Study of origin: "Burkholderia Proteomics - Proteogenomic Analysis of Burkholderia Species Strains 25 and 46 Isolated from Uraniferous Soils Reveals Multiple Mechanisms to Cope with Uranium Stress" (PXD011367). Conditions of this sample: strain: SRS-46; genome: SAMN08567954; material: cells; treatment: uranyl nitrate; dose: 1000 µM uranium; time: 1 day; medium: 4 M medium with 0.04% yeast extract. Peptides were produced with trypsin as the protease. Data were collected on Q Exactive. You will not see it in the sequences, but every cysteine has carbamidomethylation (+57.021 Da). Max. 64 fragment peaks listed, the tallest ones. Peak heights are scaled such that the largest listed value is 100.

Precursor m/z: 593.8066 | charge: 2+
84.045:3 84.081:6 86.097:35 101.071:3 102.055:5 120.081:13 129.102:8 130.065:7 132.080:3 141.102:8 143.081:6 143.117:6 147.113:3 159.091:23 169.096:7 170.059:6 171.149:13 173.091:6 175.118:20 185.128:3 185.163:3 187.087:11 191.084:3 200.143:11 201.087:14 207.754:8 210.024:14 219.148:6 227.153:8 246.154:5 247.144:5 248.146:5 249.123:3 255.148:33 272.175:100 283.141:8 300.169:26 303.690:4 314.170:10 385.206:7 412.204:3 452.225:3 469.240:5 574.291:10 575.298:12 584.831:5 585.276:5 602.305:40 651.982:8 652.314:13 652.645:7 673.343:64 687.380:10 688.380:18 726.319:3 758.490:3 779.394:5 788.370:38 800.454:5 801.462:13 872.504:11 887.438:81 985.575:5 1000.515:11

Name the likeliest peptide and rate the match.
WIVDAPMQAR
Match probability: 0.99
Other contenders: none close

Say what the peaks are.
84.05: Q-NH3 immonium, 86.10: L/I immonium, 101.07: Q immonium, 141.10: AP-CO internal, 159.09: W immonium, 169.10: AP internal, 175.12: y1, 246.15: y2, 272.18: a2, 300.17: b2, 585.28: y5-NH3, 602.31: y5, 673.34: y6, 788.37: y7, 887.44: y8, 1000.52: y9